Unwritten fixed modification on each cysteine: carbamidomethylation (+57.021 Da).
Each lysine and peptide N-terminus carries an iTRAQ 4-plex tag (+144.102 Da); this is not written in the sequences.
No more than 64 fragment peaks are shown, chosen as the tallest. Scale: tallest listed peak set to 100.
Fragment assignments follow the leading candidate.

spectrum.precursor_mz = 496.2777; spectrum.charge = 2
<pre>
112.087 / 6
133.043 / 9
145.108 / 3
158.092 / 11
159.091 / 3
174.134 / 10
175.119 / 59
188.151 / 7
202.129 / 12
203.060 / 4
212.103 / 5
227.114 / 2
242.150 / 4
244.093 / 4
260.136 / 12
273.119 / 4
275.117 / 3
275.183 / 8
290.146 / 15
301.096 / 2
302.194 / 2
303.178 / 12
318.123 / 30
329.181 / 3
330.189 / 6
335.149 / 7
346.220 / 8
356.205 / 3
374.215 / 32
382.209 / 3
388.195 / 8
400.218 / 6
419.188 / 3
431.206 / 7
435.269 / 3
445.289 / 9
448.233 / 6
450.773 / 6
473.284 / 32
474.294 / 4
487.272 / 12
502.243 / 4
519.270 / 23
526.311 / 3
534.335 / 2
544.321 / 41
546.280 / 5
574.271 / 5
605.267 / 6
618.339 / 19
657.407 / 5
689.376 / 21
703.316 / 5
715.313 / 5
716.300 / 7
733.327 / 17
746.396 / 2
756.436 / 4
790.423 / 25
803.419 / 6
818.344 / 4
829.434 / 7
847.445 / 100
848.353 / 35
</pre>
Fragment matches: 175.119 y(1) +R | 335.149 y(2) +C | 448.233 y(3) +I | 519.270 y(4) +A | 260.136 y(4)²⁺ | 618.339 y(5) +V | 689.376 y(6) +A | 790.423 y(7) +T | 202.129 b(1) +G | 303.178 b(2) +T | 374.215 b(3) +A | 473.284 b(4) +V | 544.321 b(5) +A | 657.407 b(6) +I | 158.092 y(1)-NH3 | 318.123 y(2)-NH3 | 431.206 y(3)-NH3 | 502.243 y(4)-NH3 | 356.205 b(3)-H2O | 526.311 b(5)-H2O | 174.134 a(1) | 275.183 a(2) | 346.220 a(3) | 445.289 a(4) | 487.272 precursor-H2O²⁺ | 242.150 internal AVA | 112.087 imm(R-NH3) | 133.043 imm(C(cam)) | 145.108 cleaved tag
Candidate peptides:
#1 GTAVAICR - 99%
Molecular formula: C38[13C]3H74N13[15N]O12S
Calculated monoisotopic mass: 990.5402 Da
Precursor error: +0.6 ppm
Order taken from the database: none

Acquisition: The origin of the sample is Mus musculus. Experimental condition: material: sperm; itraq mix: Cmtm4 knockout and wild type. The proteins had been digested by trypsin. Run on Q Exactive.